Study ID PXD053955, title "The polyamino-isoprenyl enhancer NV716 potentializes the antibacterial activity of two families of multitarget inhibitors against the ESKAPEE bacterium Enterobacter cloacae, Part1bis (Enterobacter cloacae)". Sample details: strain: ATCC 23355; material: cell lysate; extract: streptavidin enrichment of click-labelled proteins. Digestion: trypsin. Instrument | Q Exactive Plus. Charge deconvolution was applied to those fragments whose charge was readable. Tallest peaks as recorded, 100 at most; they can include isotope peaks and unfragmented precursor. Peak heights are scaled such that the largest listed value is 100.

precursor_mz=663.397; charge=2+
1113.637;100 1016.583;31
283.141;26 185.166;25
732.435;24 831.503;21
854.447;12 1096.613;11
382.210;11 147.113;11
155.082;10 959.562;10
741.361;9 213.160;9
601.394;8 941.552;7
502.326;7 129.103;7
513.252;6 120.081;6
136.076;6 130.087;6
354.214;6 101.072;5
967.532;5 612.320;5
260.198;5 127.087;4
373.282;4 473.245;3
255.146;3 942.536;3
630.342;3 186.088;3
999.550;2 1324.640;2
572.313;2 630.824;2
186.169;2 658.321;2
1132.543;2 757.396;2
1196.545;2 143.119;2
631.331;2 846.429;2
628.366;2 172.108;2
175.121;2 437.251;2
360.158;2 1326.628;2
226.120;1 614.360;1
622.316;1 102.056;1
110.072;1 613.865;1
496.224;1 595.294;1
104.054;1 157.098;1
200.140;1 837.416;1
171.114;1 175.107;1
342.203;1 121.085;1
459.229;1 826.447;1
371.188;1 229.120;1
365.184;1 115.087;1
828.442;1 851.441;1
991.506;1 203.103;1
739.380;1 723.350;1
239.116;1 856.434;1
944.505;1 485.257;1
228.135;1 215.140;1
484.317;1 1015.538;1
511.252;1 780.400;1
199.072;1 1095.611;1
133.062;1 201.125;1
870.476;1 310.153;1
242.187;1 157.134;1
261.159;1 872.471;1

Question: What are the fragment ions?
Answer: 1113.637 y10, 1016.583 y9, 283.141 int. PGQ, 185.166 a2, 732.435 y6, 831.503 y7, 1096.613 y10-NH3, 382.210 int. PGQV, 147.113 y1, 155.082 int. PG, 959.562 y8, 213.160 b2, 601.394 y5, 941.552 y8-H2O, 502.326 y4, 129.103 y1-H2O, 513.252 int. PGQVM, 130.087 y1-NH3, 101.072 immonium Q, 612.320 int. PGQVMV, 260.198 y2, 127.087 int. PG-CO, 373.282 y3, 473.245 int. MVEL, 942.536 y8-NH3, 186.088 int. GQ, 999.550 y9-NH3, 186.169 a2 M+1, 360.158 int. MVE, 102.056 immonium E, 613.865 y11^2, 104.054 immonium M, 200.140 int. QV-CO, 342.203 int. VEL, 459.229 int. VMVE, 229.120 int. VE, 228.135 int. QV, 484.317 y4-H2O, 201.125 int. VE-CO, 242.187 y2-H2O

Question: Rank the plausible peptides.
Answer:
#1 VLPGQVMVELIK (confidence 0.99)

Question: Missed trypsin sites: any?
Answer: Count: 0.

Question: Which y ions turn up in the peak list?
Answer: y1, y2, y3, y4, y5, y6, y7, y8, y9, y10 and y11.

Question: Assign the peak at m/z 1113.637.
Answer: The signal at m/z 1113.637 corresponds to y10, namely the last 10 residues (PGQVMVELIK), charge 1+.

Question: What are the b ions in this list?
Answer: b2.